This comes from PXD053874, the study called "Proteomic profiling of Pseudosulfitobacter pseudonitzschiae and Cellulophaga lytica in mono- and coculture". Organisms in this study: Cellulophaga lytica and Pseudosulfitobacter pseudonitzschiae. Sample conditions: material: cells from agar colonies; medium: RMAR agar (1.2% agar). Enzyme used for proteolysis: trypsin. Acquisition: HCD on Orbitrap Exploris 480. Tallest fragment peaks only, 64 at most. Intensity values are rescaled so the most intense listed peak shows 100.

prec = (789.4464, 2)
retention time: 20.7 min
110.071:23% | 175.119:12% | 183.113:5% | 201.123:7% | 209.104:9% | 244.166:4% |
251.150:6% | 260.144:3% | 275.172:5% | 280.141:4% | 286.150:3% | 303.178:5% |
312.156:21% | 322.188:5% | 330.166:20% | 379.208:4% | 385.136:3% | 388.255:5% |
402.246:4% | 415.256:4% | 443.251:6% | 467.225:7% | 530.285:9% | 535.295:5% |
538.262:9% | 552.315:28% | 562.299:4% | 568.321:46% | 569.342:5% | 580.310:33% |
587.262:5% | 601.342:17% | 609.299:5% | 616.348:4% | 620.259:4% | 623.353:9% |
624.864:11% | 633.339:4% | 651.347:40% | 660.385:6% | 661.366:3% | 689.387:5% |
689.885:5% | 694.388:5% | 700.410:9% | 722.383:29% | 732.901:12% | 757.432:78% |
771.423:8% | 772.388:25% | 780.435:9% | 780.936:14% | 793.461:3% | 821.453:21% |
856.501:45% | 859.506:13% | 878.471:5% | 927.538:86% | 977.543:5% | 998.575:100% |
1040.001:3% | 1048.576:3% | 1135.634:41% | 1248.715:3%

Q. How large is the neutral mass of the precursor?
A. By the relation M = (m/z − 1.00728) × 2, M is 1576.878 Da.

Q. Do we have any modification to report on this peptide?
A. No modifications to list.

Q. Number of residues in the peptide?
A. Residues: 15.

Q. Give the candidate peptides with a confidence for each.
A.
#1 ISELHAAVGVAQVQR - very high, 99%

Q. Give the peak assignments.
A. 998.575 -> y10 | 927.538 -> y9 | 757.432 -> y7 | 568.321 -> y11^2 | 856.501 -> y8 | 1135.634 -> y11 | 651.347 -> b6 | 580.310 -> b5 | 722.383 -> b7 | 552.315 -> a5 | 110.071 -> H immonium | 312.156 -> b3-H2O | 821.453 -> b8 | 330.166 -> b3 | 601.342 -> y5 | 780.936 -> parent-NH3^2 | 732.901 -> y14^2 | 175.119 -> y1 | 624.864 -> y12^2 | 780.435 -> parent-H2O^2 | 700.410 -> y6 | 623.353 -> a6 | 209.104 -> int HA | 201.123 -> b2 | 467.225 -> int SELH | 251.150 -> int LH | 443.251 -> b4 | 689.885 -> y13^2+i | 977.543 -> b10 | 694.388 -> a7 | 303.178 -> y2 | 878.471 -> b9 | 689.387 -> y13^2 | 183.113 -> b2-H2O | 322.188 -> int LHA | 402.246 -> y3 | 415.256 -> a4 | 562.299 -> b5-H2O | 280.141 -> int HAA | 633.339 -> b6-H2O | 379.208 -> int HAAV | 616.348 -> y12-NH3^2 | 286.150 -> y2-NH3 | 793.461 -> a8 | 1048.576 -> b11 | 1248.715 -> y12

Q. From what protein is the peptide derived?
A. Glutamine--scyllo-inositol transaminase (Celly_3038, F0RDB3, Cellulophaga lytica), residues 236 to 250.